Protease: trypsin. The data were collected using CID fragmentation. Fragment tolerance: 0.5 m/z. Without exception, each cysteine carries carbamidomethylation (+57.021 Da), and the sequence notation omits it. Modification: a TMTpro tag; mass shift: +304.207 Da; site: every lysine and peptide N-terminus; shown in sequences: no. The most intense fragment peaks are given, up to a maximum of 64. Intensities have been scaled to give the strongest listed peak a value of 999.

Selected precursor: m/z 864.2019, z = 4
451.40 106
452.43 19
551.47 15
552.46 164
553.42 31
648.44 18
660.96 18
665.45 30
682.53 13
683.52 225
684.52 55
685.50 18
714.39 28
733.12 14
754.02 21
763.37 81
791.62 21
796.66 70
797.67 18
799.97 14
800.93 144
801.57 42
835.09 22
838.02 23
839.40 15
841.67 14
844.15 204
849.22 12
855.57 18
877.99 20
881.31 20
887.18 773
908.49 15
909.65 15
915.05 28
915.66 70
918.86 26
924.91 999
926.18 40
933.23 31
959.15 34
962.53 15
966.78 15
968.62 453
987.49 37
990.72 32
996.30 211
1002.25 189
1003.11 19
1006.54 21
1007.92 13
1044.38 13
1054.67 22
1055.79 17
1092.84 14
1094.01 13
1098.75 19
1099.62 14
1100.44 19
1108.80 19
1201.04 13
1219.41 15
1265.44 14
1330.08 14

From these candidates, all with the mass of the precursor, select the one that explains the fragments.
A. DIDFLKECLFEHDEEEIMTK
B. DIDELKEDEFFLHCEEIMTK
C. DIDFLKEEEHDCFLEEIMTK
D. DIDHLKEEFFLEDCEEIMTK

The answer is DIDFLKEEEHDCFLEEIMTK, option C.

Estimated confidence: 99%
Peaks accounted for: 451.40 (y1), 552.46 (y2), 683.52 (y3), 796.66 (y4), 1054.67 (y6), 933.23 (b10++), 990.72 (b11++), 763.37 (b13+++), 800.93 (b14+++), 924.91 (b17+++), 968.62 (b18+++), 1002.25 (b19+++), 665.45 (y3-H2O), 844.15 (b15+++ or y15-NH3+++), 887.18 (b16+++ or y16+++), 996.30 (b19-H2O+++ or b19-NH3+++), 452.43 (y1 isotope), 553.42 (y2 isotope), 684.52 (y3 isotope), 797.67 (y4 isotope), 1055.79 (y6 isotope)